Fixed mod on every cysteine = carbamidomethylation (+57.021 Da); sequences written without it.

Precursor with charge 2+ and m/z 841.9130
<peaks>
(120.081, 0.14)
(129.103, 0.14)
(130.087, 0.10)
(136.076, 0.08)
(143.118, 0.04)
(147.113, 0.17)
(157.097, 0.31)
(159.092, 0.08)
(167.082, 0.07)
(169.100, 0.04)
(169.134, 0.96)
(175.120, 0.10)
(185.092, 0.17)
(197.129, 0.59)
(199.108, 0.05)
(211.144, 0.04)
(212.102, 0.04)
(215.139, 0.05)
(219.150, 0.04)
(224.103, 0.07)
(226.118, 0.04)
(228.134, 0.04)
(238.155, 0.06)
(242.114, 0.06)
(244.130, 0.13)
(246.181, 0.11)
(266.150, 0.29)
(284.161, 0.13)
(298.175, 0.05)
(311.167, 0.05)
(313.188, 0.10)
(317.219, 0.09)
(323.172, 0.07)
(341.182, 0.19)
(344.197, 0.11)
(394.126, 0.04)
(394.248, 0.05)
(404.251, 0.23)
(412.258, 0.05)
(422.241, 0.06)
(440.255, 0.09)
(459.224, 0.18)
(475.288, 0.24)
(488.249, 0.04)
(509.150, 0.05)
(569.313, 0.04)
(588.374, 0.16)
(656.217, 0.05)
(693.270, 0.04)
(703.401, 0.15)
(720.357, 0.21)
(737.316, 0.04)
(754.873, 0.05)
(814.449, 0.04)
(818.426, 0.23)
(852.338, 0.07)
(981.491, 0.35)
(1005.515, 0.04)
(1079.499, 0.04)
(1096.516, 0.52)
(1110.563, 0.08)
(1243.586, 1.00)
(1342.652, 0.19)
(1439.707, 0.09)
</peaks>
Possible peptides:
* VGSPVFDYDDIASAVK (90%)
Modifications: none
Formula: C76H115N17O26
Precursor error: -5.0 ppm
Explained intensity: 88%
Cleavages seen: 14 of 15
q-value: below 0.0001
Source protein: Dienelactone hydrolase domain-containing protein (FRAAL1029, Q0RRX1)
Protein positions: 66-81
Order not shown by the fragments: V1-G2
Peak annotations: y11 at 1243.586, int(PV-CO) at 169.134, int(PV) at 197.129, y10 at 1096.516, y9 at 981.491, b2 at 157.097, int(SPV-H2O) at 266.150, y5 at 475.288, y4 at 404.251, y8 at 818.426, y13(2+) at 720.357, y12 at 1342.652, b4 at 341.182, int(PVFD) at 459.224, y1 at 147.113, int(SP) at 185.092, y6 at 588.374, y7 at 703.401, a2 at 129.103, immonium F at 120.081, int(SPV) at 284.161, b3 at 244.130, int(PVF) at 344.197, y2 at 246.181, a4 at 313.188, y1-NH3 at 130.087, y3 at 317.219, b5 at 440.255, y13 at 1439.707, immonium Y at 136.076, int(SP-H2O) at 167.082, int(GSP-H2O) at 224.103, b4-H2O at 323.172, b5-H2O at 422.241, int(GSP) at 242.114, a5 at 412.258, int(DYDD) at 509.150, y14-H2O(2+) at 754.873, int(DYD) at 394.126, b3-H2O at 226.118, int(PVFDYD) at 737.316, b6-H2O at 569.313, y10-NH3 at 1079.499

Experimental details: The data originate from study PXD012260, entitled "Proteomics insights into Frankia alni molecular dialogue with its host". Sample: Frankia alni ACN14a. Sample conditions: strain: ACN14a. Digestion of the proteins employed trypsin. Instrument of acquisition: Q Exactive.